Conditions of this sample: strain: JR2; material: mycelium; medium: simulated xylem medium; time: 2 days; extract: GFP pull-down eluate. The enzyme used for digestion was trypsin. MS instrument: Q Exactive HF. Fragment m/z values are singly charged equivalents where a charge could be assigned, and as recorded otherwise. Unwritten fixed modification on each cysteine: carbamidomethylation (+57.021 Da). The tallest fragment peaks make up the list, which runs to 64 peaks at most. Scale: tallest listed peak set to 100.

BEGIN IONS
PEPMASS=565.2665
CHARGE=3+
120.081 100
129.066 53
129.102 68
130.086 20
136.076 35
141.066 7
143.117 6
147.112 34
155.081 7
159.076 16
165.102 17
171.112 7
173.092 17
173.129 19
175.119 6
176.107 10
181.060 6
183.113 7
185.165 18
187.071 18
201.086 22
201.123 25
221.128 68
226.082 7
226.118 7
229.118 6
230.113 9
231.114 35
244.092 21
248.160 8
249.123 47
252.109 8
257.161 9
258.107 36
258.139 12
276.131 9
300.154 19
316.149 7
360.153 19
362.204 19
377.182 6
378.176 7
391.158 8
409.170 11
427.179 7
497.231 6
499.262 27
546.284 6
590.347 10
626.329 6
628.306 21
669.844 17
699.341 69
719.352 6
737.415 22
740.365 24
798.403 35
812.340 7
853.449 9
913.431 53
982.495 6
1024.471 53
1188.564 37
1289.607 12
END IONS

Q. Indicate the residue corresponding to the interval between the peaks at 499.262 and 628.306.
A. Gap 129.044: glutamate (E), residue mass 129.043.

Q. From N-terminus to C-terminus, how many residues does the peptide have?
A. A total of 15 residues.

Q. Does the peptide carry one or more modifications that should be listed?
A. Nope.

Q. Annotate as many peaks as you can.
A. 120.081 (imm F) | 129.066 (b2) | 129.102 (y1-H2O) | 130.086 (y1-NH3) | 143.117 (int. VA-CO) | 147.112 (y1) | 171.112 (int. VA) | 173.092 (y3-NH3^2+) | 201.086 (int. AE) | 221.128 (int. FT-CO) | 230.113 (a3) | 231.114 (int. FT-H2O) | 244.092 (int. QD) | 248.160 (y2) | 249.123 (int. FT) | 252.109 (int. HN) | 258.107 (b3) | 276.131 (int. FQ) | 300.154 (int. VAE) | 362.204 (y3) | 377.182 (int. TFQ) | 391.158 (int. FQD) | 499.262 (y4) | 628.306 (y5) | 699.341 (y6) | 798.403 (y7) | 913.431 (y8) | 1024.471 (y9-NH3) | 1188.564 (y10) | 1289.607 (y11)

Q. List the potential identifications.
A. GAEFTFQDVAEHNTK
Est. probability: 99%
Other contenders: none close